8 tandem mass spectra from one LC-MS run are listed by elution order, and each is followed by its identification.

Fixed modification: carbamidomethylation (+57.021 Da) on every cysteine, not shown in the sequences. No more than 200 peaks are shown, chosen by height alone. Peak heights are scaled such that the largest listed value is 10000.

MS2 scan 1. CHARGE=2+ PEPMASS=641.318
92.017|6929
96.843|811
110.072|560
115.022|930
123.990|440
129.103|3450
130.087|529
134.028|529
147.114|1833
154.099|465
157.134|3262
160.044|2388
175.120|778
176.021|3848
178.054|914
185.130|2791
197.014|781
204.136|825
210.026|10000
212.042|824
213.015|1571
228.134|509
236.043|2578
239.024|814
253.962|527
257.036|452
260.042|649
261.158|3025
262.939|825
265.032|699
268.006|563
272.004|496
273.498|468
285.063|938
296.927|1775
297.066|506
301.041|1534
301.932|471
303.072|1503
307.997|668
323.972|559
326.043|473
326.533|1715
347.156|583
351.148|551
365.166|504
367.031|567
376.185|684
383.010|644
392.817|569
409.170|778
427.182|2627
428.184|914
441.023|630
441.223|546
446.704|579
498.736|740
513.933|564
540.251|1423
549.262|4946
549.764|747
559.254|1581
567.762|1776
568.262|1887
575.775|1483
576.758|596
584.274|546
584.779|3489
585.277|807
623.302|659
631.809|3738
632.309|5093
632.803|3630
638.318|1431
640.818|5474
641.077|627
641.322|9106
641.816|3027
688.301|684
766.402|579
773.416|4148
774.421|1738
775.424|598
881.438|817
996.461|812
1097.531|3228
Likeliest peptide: IATN[+0.9840]DKYVDGGK
How sure: very high, 99%
Close rivals: none in contention
Theoretical neutral mass: 1280.6248 Da
Explained intensity: 40%
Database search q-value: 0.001
Order not shown by the fragments: Y7-V8
Annotation:
y1-H2O: 129.103
y1-NH3: 130.087
y1: 147.114
a2: 157.134
b2: 185.130
y2: 204.136
y3: 261.158
y4: 376.185
y8^2+: 441.223
y9^2+: 498.736
y10-H2O^2+: 540.251
y10^2+: 549.262
y10^2+ iso1: 549.764
b11^2+: 568.262
y11-H2O^2+: 575.775
y11^2+: 584.779
y11^2+ iso1: 585.277
p-H2O^2+: 632.309
p-NH3^2+: 632.803
y6: 638.318
p^2+: 641.322
y7: 766.402
y8: 881.438
y9: 996.461
y10: 1097.531

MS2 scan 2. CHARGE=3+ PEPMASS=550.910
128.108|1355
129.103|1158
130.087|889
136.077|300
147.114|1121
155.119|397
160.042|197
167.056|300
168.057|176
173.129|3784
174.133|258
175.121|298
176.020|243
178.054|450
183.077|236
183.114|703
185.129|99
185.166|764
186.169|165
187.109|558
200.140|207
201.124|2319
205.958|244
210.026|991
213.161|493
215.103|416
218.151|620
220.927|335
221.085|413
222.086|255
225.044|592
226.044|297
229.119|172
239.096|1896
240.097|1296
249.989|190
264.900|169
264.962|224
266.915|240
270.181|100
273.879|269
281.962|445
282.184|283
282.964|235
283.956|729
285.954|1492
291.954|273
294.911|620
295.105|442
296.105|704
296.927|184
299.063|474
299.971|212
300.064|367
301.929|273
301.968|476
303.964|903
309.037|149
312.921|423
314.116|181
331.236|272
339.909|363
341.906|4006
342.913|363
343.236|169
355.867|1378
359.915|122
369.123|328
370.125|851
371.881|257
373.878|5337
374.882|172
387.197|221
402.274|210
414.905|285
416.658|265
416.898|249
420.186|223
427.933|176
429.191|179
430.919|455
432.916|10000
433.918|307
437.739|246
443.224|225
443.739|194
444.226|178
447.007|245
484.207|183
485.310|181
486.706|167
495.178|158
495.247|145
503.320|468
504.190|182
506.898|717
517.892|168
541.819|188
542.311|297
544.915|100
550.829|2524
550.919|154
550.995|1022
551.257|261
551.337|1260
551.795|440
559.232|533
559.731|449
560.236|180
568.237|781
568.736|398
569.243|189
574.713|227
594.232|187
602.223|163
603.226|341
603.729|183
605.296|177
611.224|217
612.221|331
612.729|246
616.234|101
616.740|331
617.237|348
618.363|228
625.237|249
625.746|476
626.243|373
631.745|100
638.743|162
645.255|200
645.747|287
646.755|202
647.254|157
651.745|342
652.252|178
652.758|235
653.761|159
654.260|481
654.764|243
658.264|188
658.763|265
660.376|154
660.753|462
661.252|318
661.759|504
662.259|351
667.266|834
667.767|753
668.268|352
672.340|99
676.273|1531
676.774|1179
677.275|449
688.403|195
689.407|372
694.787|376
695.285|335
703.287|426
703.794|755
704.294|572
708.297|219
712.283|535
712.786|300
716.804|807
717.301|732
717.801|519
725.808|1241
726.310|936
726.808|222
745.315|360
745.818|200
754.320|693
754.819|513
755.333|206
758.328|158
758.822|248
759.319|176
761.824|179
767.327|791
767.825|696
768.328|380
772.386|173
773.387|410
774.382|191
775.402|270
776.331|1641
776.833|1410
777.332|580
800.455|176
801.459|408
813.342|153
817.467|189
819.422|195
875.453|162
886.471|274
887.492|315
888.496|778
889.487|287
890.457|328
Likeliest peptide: VTVTDYDSNDTALAK and a calcium ion in place of two protons (+37.947 Da), position not fixed by the fragments
How sure: high, 90%
Close rivals: none in contention
Annotation:
y1-H2O: 129.103
y1-NH3: 130.087
Y immonium: 136.077
y1: 147.114
a2: 173.129
a2 iso1: 174.133
b2-H2O: 183.114
y2-H2O: 200.140
b2: 201.124
y2: 218.151
b3-H2O: 282.184
y3: 331.236
y4: 402.274
y13^3+: 484.207
y5-H2O: 485.310
y9^2+: 486.706
y5: 503.320
y14^3+: 517.892
p-H2O^3+: 544.915
y10-H2O^2+: 559.232
y10-H2O^2+ iso1: 559.731
y10-H2O^2+ iso2: 560.236
y10^2+: 568.237
y10^2+ iso1: 568.736
y10^2+ iso2: 569.243
y11-H2O^2+: 616.740
y11-NH3^2+: 617.237
y11^2+: 625.746
y11^2+ iso1: 626.243
y12-H2O^2+: 667.266
y12-H2O^2+ iso1: 667.767
y12-H2O^2+ iso2: 668.268
y12^2+: 676.273
y12^2+ iso1: 676.774
y12^2+ iso2: 677.275
y13-H2O^2+: 716.804
y13-H2O^2+ iso1: 717.301
y13-H2O^2+ iso2: 717.801
y13^2+: 725.808
y13^2+ iso1: 726.310
y13^2+ iso2: 726.808
y14-H2O^2+: 767.327
y14-H2O^2+ iso1: 767.825
y14-H2O^2+ iso2: 768.328
y14^2+: 776.331
y14^2+ iso1: 776.833
y14^2+ iso2: 777.332
y8: 819.422

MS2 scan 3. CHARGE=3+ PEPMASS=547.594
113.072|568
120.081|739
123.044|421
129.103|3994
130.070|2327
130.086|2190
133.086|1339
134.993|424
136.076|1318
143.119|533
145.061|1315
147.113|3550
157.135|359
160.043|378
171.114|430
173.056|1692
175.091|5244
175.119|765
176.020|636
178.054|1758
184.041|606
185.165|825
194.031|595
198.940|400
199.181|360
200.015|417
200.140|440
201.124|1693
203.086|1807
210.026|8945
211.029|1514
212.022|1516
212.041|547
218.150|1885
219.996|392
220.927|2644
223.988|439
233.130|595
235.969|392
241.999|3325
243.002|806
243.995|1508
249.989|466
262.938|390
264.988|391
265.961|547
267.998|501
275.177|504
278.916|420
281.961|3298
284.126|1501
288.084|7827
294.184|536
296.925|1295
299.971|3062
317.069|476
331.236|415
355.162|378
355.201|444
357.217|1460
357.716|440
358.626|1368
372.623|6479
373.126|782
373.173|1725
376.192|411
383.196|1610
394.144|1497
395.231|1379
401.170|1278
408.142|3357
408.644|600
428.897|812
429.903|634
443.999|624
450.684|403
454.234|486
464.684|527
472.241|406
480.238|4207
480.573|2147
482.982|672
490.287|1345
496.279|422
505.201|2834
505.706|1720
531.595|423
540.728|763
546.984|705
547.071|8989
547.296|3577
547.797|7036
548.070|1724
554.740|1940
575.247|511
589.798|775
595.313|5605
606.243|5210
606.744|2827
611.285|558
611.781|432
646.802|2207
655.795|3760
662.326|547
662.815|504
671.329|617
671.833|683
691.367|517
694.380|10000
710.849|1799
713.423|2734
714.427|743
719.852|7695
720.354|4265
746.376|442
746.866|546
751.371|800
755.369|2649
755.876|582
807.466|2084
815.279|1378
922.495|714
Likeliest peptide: MAPYNEAIPADVIAK and a calcium ion in place of two protons (+37.947 Da), position not fixed by the fragments
How sure: high, 90%
Close rivals: none in contention
Annotation:
y1-H2O: 129.103
y1-NH3: 130.086
Y immonium: 136.076
y1: 147.113
a2: 175.091
y2-H2O: 200.140
y2-NH3: 201.124
b2: 203.086
y2: 218.150
int(PAD): 284.126
y3: 331.236
y7^2+: 357.217
y7^2+ iso1: 357.716
int(PADV): 383.196
y13^3+: 480.238
y13^3+ iso1: 480.573
int(PADVI): 496.279
y11^2+: 589.798
y12-H2O^2+: 662.326
y12-NH3^2+: 662.815
y12^2+: 671.329
y12^2+ iso1: 671.833
y13-H2O^2+: 710.849
y7: 713.423
y7 iso1: 714.427
y13^2+: 719.852
y13^2+ iso1: 720.354
y14-H2O^2+: 746.376
y14-NH3^2+: 746.866
y14^2+: 755.369
y14^2+ iso1: 755.876
b7: 815.279

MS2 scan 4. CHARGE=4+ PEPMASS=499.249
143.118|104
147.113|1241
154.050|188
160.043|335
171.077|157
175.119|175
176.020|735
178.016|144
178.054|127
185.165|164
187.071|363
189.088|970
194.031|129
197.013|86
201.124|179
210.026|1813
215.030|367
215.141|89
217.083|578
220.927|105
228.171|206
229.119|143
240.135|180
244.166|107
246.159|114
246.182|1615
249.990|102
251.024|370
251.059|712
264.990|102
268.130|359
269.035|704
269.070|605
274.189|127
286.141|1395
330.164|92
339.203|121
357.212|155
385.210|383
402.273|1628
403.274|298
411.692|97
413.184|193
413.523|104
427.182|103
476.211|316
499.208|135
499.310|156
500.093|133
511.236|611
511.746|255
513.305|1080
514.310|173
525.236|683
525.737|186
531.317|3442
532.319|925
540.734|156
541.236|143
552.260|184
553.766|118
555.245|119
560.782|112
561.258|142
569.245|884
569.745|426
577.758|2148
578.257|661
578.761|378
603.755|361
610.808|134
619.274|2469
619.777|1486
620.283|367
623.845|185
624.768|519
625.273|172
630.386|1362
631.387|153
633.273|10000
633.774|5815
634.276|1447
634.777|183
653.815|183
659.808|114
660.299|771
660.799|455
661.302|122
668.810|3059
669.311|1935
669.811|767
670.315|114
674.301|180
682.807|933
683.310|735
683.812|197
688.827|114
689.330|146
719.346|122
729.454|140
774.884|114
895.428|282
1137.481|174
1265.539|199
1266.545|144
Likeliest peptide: SEIVQNLEEGQVVEGVVK with a calcium ion in place of two protons (+37.947 Da) (unlocalised)
How sure: high, 90%
Close rivals: none in contention
Annotation:
y1: 147.113
a2: 189.088
b2: 217.083
y2-H2O: 228.171
y2: 246.182
int(VEG-H2O): 268.130
int(VEG): 286.141
b3: 330.164
int(VVEG): 385.210
y4: 402.273
y4 iso1: 403.274
y5-H2O: 513.305
y5-H2O iso1: 514.310
y5: 531.317
y5 iso1: 532.319
y6: 630.386
y6 iso1: 631.387
y12-NH3^2+: 653.815
y13^2+: 719.346
y7: 729.454
b10: 1137.481
b11: 1265.539
b11 iso1: 1266.545

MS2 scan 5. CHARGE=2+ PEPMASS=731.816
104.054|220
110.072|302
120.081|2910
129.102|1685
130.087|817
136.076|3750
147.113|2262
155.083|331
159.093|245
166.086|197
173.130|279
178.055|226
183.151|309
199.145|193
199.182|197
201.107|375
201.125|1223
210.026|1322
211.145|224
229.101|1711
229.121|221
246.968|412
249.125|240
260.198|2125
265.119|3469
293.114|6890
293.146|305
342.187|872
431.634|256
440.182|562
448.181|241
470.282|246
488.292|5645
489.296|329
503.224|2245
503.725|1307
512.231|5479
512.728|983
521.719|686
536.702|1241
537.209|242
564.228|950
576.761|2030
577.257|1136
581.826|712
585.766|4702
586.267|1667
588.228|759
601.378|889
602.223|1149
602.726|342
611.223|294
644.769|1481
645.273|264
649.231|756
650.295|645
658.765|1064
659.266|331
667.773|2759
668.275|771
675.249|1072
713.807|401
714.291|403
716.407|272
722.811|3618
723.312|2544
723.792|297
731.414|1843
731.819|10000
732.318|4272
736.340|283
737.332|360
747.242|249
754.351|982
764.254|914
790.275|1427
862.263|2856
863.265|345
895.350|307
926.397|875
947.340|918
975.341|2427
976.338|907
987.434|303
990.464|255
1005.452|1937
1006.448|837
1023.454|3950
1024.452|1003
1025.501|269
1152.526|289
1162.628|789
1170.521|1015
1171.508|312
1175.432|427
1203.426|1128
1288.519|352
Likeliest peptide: YEFPGDDIPMIK and a calcium ion in place of two protons (+37.947 Da), position not fixed by the fragments
How sure: high, 90%
Close rivals: none in contention
Annotation:
M immonium: 104.054
F immonium: 120.081
y1-H2O: 129.102
y1-NH3: 130.087
Y immonium: 136.076
y1: 147.113
int(PG): 155.083
int(IP-CO): 183.151
int(PM-CO): 201.107
int(DI-CO): 201.125
int(IP): 211.145
int(PM): 229.101
int(DI): 229.121
y2: 260.198
a2: 265.119
b2: 293.114
int(IPM): 342.187
b3: 440.182
y4-H2O: 470.282
y4: 488.292
y4 iso1: 489.296
y9-H2O^2+: 503.224
y9-H2O^2+ iso1: 503.725
y9^2+: 512.231
y10-H2O^2+: 576.761
y10^2+: 585.766
y10^2+ iso1: 586.267
y5: 601.378
y11^2+: 650.295
y6: 716.407
p-H2O^2+: 722.811
p-H2O^2+ iso1: 723.312
p^2+: 731.819
p^2+ iso1: 732.318
b6: 747.242
b7: 862.263
b7 iso1: 863.265
y8: 926.397
b8: 975.341
b8 iso1: 976.338
y9-H2O: 1005.452
y9-H2O iso1: 1006.448
y9: 1023.454
y9 iso1: 1024.452
y10-H2O: 1152.526
y10: 1170.521
b10: 1203.426

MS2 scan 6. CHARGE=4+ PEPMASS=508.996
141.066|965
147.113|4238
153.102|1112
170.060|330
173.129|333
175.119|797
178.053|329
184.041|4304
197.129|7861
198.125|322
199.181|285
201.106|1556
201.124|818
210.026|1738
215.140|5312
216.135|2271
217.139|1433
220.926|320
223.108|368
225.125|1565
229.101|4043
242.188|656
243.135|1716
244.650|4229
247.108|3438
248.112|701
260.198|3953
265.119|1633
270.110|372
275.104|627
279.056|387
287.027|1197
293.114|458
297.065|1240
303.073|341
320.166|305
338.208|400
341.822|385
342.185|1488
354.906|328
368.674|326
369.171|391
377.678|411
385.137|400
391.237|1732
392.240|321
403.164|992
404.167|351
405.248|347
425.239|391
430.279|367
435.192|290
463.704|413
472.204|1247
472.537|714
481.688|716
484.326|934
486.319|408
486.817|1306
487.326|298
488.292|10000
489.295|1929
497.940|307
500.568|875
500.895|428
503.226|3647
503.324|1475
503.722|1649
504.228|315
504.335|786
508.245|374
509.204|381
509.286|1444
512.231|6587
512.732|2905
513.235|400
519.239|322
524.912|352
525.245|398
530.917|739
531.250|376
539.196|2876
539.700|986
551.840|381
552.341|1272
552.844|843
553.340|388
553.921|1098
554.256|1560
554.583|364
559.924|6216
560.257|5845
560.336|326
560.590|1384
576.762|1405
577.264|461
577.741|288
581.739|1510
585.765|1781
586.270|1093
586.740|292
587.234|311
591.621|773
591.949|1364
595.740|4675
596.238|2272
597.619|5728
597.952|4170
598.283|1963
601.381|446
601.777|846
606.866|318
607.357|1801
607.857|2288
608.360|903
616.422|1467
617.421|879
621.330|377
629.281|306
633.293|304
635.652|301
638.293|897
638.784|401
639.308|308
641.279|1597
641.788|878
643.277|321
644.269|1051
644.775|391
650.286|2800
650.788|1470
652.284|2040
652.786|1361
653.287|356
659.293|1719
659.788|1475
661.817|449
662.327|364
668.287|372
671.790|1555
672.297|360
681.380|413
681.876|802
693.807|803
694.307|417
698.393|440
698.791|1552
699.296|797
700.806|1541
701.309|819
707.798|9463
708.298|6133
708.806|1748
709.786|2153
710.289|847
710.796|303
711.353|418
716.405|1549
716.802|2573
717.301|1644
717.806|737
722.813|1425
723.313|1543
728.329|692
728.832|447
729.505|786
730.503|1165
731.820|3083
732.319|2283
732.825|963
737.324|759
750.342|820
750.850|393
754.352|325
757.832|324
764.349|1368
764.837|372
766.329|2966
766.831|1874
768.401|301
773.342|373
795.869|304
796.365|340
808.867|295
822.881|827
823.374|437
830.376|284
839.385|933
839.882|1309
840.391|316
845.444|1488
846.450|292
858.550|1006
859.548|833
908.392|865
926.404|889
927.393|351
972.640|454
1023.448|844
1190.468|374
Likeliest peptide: ELLSKYEFPGDDIPMIK plus a calcium ion in place of two protons (+37.947 Da), site not determined
How sure: high, 90%
Close rivals: none in contention
Annotation:
y1: 147.113
int(LS-CO): 173.129
int(SK-H2O): 198.125
int(PM-CO): 201.106
int(LS): 201.124
a2: 215.140
int(SK): 216.135
b2-H2O: 225.125
int(PM): 229.101
y2-H2O: 242.188
b2: 243.135
y4^2+: 244.650
y2: 260.198
int(YE-CO): 265.119
int(PGD): 270.110
int(YE-H2O): 275.104
int(YE): 293.114
b3-H2O: 338.208
int(IPM): 342.185
y6-H2O^2+: 368.674
y6^2+: 377.678
y3: 391.237
y3 iso1: 392.240
b4-H2O: 425.239
y7^2+: 435.192
y8^2+: 463.704
y4: 488.292
y4 iso1: 489.295
y9-H2O^2+: 503.226
int(SKYE): 508.245
y9^2+: 512.231
y9^2+ iso1: 512.732
y9^2+ iso2: 513.235
y13^3+: 530.917
y13^3+ iso1: 531.250
y14^3+: 559.924
y14^3+ iso1: 560.257
y14^3+ iso2: 560.590
y10-H2O^2+: 576.762
y10-H2O^2+ iso1: 577.264
y10^2+: 585.765
y10^2+ iso1: 586.270
y15^3+: 597.619
y15^3+ iso1: 597.952
y15^3+ iso2: 598.283
y5: 601.381
y11-H2O^2+: 641.279
y11^2+: 650.286
y11^2+ iso1: 650.788
b12-H2O^2+: 707.798
b12-H2O^2+ iso1: 708.298
b12-H2O^2+ iso2: 708.806
b6-H2O: 716.405
b12^2+: 716.802
b12^2+ iso1: 717.301
b12^2+ iso2: 717.806
y12-H2O^2+: 722.813
y12-H2O^2+ iso1: 723.313
y12^2+: 731.820
y12^2+ iso1: 732.319
y12^2+ iso2: 732.825
y6-NH3: 737.324
y6: 754.352
b13-NH3^2+: 764.837
b13^2+: 773.342
y13^2+: 795.869
y13^2+ iso1: 796.365
y14-H2O^2+: 830.376
y14^2+: 839.385
y14^2+ iso1: 839.882
b7-H2O: 845.444
b7-H2O iso1: 846.450
y8-H2O: 908.392
y8: 926.404
y9: 1023.448

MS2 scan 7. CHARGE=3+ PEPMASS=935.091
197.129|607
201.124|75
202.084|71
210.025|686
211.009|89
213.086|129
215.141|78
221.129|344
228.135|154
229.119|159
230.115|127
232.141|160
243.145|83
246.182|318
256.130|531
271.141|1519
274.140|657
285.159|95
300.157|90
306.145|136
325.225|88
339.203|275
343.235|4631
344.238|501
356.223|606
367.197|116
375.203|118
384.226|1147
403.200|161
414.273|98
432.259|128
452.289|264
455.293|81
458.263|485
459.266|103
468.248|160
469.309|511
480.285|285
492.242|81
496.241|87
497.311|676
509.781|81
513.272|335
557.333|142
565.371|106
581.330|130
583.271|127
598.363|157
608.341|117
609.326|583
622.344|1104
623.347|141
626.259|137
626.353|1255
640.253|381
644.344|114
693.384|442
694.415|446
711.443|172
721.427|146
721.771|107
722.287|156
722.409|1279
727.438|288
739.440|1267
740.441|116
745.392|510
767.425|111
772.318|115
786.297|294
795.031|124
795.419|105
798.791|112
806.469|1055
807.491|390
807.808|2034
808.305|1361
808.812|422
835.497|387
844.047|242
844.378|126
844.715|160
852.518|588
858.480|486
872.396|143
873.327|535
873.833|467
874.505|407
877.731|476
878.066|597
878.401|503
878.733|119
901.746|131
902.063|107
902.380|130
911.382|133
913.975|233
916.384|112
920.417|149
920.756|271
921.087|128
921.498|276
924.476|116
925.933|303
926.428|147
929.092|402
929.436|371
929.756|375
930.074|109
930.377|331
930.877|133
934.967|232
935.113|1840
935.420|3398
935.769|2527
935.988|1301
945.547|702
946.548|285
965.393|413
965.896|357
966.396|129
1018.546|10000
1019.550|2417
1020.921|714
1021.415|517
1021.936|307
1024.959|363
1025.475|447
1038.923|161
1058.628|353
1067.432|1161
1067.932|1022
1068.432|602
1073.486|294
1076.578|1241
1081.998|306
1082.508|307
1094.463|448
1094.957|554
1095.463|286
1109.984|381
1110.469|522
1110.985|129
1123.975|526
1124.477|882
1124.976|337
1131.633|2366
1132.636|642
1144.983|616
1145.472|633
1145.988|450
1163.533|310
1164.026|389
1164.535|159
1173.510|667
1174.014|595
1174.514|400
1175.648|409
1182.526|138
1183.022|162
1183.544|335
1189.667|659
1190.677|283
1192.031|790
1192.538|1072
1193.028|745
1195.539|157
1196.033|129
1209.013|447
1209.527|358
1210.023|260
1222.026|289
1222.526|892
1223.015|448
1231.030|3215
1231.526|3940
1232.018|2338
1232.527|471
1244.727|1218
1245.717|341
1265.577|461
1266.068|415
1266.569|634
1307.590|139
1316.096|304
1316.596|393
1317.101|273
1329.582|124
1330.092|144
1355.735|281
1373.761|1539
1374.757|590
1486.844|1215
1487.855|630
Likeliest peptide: TATFGYNAQTGEYGDMIAFGIVDPVK with a calcium ion in place of two protons (+37.947 Da) (unlocalised)
How sure: high, 90%
Close rivals: none in contention
Annotation:
y2: 246.182
b3-H2O: 256.130
b3: 274.140
y3-H2O: 325.225
y3: 343.235
y3 iso1: 344.238
b4-H2O: 403.200
y4: 458.263
y4 iso1: 459.266
y5: 557.333
y12-NH3^2+: 644.344
y7: 727.438
y23^3+: 844.047
y23^3+ iso1: 844.378
y23^3+ iso2: 844.715
y8: 874.505
y24^3+: 877.731
y24^3+ iso1: 878.066
y24^3+ iso2: 878.401
y24^3+ iso3: 878.733
p-H2O^3+: 929.092
y9: 945.547
y9 iso1: 946.548
y19^2+: 1024.959
y10: 1058.628
y20-NH3^2+: 1073.486
y20^2+: 1081.998
y20^2+ iso1: 1082.508
y21^2+: 1163.533
y21^2+ iso1: 1164.026
y21^2+ iso2: 1164.535
y22-NH3^2+: 1183.544
y11: 1189.667
y11 iso1: 1190.677
y22^2+: 1192.031
y22^2+ iso1: 1192.538
y23^2+: 1265.577
y23^2+ iso1: 1266.068
y23^2+ iso2: 1266.569
y24-NH3^2+: 1307.590
y24^2+: 1316.096
y24^2+ iso1: 1316.596
y24^2+ iso2: 1317.101

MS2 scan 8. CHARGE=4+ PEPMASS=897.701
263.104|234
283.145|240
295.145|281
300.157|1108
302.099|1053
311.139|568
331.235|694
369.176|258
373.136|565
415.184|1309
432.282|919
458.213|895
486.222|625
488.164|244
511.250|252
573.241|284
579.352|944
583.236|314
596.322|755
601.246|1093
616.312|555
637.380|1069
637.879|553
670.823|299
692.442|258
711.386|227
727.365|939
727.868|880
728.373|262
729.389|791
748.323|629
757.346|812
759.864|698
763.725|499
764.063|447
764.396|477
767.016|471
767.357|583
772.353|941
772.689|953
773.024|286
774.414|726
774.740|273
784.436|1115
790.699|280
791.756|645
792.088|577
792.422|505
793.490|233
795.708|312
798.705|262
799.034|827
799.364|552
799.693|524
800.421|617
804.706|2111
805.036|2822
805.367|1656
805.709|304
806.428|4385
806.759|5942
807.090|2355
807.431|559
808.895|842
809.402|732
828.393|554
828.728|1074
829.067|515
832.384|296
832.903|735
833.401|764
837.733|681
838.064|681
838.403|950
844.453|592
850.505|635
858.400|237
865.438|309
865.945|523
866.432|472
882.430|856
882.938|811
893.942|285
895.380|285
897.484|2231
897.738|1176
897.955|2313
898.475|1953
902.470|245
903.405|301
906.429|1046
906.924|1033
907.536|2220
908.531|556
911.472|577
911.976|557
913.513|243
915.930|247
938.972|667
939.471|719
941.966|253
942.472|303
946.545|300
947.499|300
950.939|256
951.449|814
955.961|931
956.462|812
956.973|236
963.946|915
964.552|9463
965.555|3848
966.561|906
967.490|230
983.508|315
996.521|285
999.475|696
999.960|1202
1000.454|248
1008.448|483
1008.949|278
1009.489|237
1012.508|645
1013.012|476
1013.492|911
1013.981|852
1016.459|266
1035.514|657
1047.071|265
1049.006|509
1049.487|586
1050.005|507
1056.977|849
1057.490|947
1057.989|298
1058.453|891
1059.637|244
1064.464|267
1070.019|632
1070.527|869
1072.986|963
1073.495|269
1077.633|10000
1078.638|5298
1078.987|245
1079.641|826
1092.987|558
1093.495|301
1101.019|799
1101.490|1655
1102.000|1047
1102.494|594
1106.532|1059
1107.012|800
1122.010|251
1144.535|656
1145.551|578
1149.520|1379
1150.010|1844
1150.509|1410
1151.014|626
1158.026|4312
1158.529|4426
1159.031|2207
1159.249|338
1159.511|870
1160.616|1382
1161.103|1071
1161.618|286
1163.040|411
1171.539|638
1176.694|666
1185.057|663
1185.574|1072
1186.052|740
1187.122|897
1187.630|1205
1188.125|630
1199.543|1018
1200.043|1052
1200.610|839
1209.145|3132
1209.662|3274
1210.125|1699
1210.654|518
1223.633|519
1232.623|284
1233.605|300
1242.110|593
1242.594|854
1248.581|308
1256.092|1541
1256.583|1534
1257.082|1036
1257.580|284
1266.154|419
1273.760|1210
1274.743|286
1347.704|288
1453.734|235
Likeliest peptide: LGEDADFFYLPPMAAKPELGNPVLGGGTLFTIAK and a calcium ion in place of two protons (+37.947 Da), position not fixed by the fragments
How sure: high, 90%
Close rivals: none in contention
Annotation:
int(DF): 263.104
int(FY-CO): 283.145
int(FF): 295.145
b3: 300.157
int(GED): 302.099
int(FY): 311.139
y3: 331.235
int(GEDA): 373.136
b4: 415.184
y4: 432.282
b5: 486.222
int(DFFY): 573.241
y5: 579.352
b6-H2O: 583.236
int(PPMAAK): 596.322
b6: 601.246
y13^2+: 637.380
y13^2+ iso1: 637.879
y6: 692.442
b7: 748.323
y7: 793.490
y24^3+: 806.428
y24^3+ iso1: 806.759
y24^3+ iso2: 807.090
y24^3+ iso3: 807.431
y8: 850.505
b8: 895.380
y18-H2O^2+: 902.470
y9: 907.536
y18^2+: 911.472
y18^2+ iso1: 911.976
y10-H2O: 946.545
y27^3+: 947.499
y10: 964.552
y10 iso1: 965.555
y10 iso2: 966.561
y28^3+: 996.521
b9: 1058.453
y11-H2O: 1059.637
y11: 1077.633
y11 iso1: 1078.638
y11 iso2: 1079.641
b20^2+: 1101.019
b21-NH3^2+: 1149.520
b21^2+: 1158.026
b21^2+ iso1: 1158.529
b21^2+ iso2: 1159.031
y23^2+: 1160.616
b10: 1171.539
y12: 1176.694
y24-NH3^2+: 1200.610
y24^2+: 1209.145
b23^2+: 1256.092
b23^2+ iso1: 1256.583
b23^2+ iso2: 1257.082
b23^2+ iso3: 1257.580
y13: 1273.760

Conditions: The digestion used trypsin. Instrument: Q Exactive.